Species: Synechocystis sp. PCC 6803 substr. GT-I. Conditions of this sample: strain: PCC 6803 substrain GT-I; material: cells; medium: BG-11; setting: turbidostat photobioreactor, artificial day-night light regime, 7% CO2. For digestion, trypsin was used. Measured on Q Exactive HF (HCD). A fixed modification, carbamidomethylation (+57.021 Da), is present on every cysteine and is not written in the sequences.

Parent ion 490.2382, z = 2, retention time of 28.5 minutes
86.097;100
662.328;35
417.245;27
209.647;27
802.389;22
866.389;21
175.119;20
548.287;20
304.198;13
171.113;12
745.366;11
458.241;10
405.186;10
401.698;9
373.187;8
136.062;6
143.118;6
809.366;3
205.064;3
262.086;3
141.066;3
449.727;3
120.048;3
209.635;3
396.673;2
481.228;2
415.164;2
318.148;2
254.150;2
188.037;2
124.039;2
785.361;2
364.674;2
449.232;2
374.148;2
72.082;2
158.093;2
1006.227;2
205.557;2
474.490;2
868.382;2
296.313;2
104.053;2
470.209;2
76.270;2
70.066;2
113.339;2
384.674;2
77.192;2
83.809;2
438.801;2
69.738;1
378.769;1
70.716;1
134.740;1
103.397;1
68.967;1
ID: LGM(ox)NMIER
P(correct): 99%
Modified residues: oxidation on M3; Chemical formula: C39H70N12O13S2; Precursor error: -0.8 ppm; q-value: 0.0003; From protein: Thylakoid-associated single-stranded DNA-binding protein slr1034 (slr1034, P73145); Measured neutral mass: 978.462 Da; Stretches of unproven order: I6-E7
Matched peaks:
- imm. L/I, 86.097
- imm. M, 104.053
- a2, 143.118
- y1-17, 158.093
- b2, 171.113
- y1, 175.119
- int(GM(ox)), 205.064
- b3-64, 254.150
- int(M(ox)N), 262.086
- b3, 318.148
- y6-64^2, 373.187
- y6-17^2, 396.673
- y6^2, 405.186
- b4-17, 415.164
- y3, 417.245
- parent-64^2, 458.241
- parent-18^2, 481.228
- y4, 548.287
- y5, 662.328
- y6-64, 745.366
- y7-64, 802.389
- y6, 809.366
- y7, 866.389